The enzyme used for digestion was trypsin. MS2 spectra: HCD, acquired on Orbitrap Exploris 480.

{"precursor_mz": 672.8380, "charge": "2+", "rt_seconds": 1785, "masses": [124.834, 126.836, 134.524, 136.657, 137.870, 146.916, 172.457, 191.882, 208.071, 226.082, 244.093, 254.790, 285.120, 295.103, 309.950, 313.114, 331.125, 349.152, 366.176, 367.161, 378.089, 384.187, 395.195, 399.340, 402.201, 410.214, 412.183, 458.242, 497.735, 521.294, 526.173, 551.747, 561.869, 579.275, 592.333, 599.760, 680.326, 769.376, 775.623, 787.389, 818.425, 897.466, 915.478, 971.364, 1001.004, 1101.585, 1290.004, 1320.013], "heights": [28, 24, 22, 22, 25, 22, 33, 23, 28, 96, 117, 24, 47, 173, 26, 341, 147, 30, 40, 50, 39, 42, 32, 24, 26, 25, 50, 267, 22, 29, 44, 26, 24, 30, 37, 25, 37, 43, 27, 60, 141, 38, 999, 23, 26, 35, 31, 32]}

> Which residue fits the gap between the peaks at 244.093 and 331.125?
A residue mass of 87.032, that of serine (S), matches the observed gap of 87.032.

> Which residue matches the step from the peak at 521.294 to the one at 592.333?
The residue mass of alanine (A) is 71.037, which matches the gap of 71.039.

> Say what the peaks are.
521.294,y5
592.333,y6
818.425,y8
915.478,y9
458.242,y9++
1101.585,y11
244.093,b2
331.125,b3
897.466,y9-H2O
226.082,b2-H2O
313.114,b3-H2O
412.183,b4-H2O
395.195,internal PPEA

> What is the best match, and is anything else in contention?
{"ENSVPPEATTTAK": "99%"}

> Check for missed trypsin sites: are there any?
No site was missed.

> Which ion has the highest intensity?
That's y9 at m/z 915.478, in other words the last 9 residues (PPEATTTAK), charge 1+.

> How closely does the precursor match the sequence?
Computed m/z 672.8357, giving +3.4 ppm error.